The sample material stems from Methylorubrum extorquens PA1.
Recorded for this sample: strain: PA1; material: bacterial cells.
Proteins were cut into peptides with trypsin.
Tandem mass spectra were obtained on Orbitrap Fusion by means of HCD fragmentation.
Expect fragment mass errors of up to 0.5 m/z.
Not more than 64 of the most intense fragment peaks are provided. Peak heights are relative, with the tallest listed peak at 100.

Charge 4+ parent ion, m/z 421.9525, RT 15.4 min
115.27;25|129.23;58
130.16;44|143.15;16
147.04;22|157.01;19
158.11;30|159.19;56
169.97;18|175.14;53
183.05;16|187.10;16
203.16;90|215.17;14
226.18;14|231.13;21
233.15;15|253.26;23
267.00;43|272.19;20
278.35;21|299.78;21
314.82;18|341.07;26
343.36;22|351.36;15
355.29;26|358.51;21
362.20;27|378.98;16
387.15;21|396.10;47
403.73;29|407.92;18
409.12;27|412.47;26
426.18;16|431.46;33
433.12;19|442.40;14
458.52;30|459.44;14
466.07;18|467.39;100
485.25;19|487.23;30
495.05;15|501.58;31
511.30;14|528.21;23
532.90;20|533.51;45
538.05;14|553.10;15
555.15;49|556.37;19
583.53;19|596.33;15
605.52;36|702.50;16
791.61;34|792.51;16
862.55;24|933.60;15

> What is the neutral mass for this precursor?
Taking the proton mass 1.00728 off the m/z and then multiplying by 4 gives 1683.781 Da.

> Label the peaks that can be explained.
- y(1), 147.04
- y(3), 362.20
- y(5), 605.52
- y(7), 791.61
- y(8), 862.55
- y(9), 933.60
- y(9) 2+, 467.39
- y(10) 2+, 532.90
- y(11) 2+, 583.53
- b(2), 231.13
- b(4), 433.12
- b(8) 2+, 412.47
- y(1)-H2O, 129.23
- y(6)-H2O, 702.50
- a(2), 203.16
- y(7) isotope, 792.51

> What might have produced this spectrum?
MVDSSTMAAADKDKSK
How sure: 99%

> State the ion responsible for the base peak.
The peak at m/z 467.39 is assigned to y(9) 2+, which represents the last 9 residues (AAADKDKSK), charge 2+.

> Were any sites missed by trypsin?
Yes, 2: after K12 and K14.

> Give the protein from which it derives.
Protein RecA (recA, A0A1S1P431), residues 8 to 23.